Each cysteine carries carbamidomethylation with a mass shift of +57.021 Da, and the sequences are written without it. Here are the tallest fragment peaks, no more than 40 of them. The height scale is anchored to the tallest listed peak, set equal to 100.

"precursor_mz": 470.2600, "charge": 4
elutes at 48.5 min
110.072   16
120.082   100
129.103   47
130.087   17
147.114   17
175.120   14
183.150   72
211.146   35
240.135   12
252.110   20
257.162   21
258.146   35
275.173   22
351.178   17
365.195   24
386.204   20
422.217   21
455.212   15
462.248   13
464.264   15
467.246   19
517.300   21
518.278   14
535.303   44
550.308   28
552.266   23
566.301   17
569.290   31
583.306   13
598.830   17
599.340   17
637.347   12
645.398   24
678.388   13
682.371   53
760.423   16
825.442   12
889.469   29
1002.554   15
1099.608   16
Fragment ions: 147.114 = y1, 275.173 = y2, 517.300 = y4, 645.398 = y5, 760.423 = y6, 889.469 = y7, 1002.554 = y8, 1099.608 = y9, 550.308 = y9++, 598.830 = y10++, 365.195 = b3, 464.264 = b4, 535.303 = b5, 682.371 = b6, 129.103 = y1-H2O, 130.087 = y1-NH3, 257.162 = y2-H2O, 258.146 = y2-NH3, 386.204 = y3-H2O, 518.278 = b5-NH3, 183.150 = int(PL-CO), 211.146 = int(PL), 252.110 = int(NH), 351.178 = int(NHV), 422.217 = int(NHVA), 552.266 = int(PPLED), 110.072 = immonium H, 120.082 = immonium F
Matches:
  LNHVAFPPLEDKLEQK, very strong
Modified residues: none
Elemental formula: C86H136N22O25
Error: +3.3 ppm
Cleavages seen: 12 of 15
Species: Homo sapiens

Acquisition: The sample was prepared from Homo sapiens. Dissociation method: HCD.